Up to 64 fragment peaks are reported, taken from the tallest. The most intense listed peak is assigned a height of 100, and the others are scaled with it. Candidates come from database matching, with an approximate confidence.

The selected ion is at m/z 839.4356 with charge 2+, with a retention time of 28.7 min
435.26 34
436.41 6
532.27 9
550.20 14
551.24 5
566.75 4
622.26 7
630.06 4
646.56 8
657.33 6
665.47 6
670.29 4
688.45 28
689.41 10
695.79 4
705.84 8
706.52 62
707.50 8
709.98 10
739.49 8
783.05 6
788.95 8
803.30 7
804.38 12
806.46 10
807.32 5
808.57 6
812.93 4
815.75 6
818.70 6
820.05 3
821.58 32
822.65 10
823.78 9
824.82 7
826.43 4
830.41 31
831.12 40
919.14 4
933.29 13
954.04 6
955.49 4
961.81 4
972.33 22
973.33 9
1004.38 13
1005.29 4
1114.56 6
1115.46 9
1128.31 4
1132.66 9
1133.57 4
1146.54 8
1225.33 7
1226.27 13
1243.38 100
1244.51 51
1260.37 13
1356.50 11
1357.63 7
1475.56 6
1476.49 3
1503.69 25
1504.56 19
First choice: LSSIQQAEDRDLFR
Probability correct: 0.99
Modified residues: none; Formula: C71H116N22O25; Monoisotopic mass: 1676.8482 Da; Error: +5.0 ppm; Observed mass: 1676.857 Da
Fragment matches: y3 435.26, y4 550.20, y5 706.52, y6 821.58, y11^2+ 695.79, y12^2+ 739.49, y13^2+ 783.05, b6 657.33, b9 972.33, b10 1128.31, b11 1243.38, b12 1356.50, b13 1503.69, y4-18 532.27, y5-18 688.45, y6-18 803.30, y6-17 804.38, y7-17 933.29, y8-17 1004.38, b9-17 955.49, prec-18^2+ 830.41, y3 isotope 436.41, y4 isotope 551.24, y5-18 isotope 689.41, y5 isotope 707.50, y6 isotope 822.65, b9 isotope 973.33, y8-17 isotope 1005.29, b11 isotope 1244.51, b12 isotope 1357.63, b13 isotope 1504.56

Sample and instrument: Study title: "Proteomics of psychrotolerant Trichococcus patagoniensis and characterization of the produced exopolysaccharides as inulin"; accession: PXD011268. Sample organism: Trichococcus patagoniensis. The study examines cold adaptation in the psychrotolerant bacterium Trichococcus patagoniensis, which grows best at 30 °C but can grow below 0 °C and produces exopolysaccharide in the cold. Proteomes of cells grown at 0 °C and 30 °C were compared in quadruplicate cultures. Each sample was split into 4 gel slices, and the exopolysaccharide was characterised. Sample details: strain: DSM 18806T; material: cells; treatment: growth at 30 °C; extract: French press lysate, in-gel tryptic digest; fraction: gel slice a. Protease used: trypsin. MS2 spectra: CID, acquired on LTQ Orbitrap. MS2 resolution: low (0.5 m/z tolerance).